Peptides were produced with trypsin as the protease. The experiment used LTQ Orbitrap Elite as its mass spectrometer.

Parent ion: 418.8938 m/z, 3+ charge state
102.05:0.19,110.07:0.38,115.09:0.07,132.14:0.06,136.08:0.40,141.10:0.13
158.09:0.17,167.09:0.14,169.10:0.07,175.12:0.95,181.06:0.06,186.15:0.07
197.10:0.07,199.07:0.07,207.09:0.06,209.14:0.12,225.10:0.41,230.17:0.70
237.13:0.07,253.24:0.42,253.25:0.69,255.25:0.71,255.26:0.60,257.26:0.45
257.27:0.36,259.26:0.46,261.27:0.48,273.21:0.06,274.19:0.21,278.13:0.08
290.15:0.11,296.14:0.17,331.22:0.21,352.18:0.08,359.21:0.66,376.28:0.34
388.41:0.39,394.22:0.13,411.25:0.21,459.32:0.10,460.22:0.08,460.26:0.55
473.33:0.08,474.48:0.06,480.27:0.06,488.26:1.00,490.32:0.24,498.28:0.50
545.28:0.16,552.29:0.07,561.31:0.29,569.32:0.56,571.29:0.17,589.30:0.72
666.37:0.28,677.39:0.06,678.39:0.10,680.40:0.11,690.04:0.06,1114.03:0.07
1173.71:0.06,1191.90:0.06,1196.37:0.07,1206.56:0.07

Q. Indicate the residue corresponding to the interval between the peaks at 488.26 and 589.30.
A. The distance between the peaks is 101.04, which fits the residue mass of threonine (T), 101.05.

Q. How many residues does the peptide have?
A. It contains 9 residues.

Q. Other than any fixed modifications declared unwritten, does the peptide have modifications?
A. Yes, as follows: a TMT 6/10/11-plex tag on the N-terminus.

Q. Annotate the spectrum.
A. {"175.12": "y1", "274.19": "y2", "411.25": "y3", "498.28": "y4", "569.32": "y5", "666.37": "y6", "359.21": "b1", "488.26": "b2", "589.30": "b3", "158.09": "y1-NH3", "394.22": "y3-NH3", "480.27": "y4-H2O", "552.29": "y5-NH3", "571.29": "b3-H2O", "331.22": "a1", "460.26": "a2", "561.31": "a3", "141.10": "internal PA-CO", "169.10": "internal PA", "197.10": "internal SH-CO", "207.09": "internal SH-H2O", "209.14": "internal HV-CO", "225.10": "internal SH", "237.13": "internal HV", "278.13": "internal ASH-H2O", "296.14": "internal ASH", "102.05": "imm(E)", "110.07": "imm(H)", "230.17": "whole tag"}

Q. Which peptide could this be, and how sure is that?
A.
1) (+229.16)-EETPASHVR: firm, 99%

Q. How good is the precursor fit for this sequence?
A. By calculation the m/z is 418.8928, which means an error of +2.3 ppm.

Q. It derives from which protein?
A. Pre-mRNA-processing-splicing factor 8 (MGAL_10B064751, A0A8B6ECQ3), residues 54 to 62.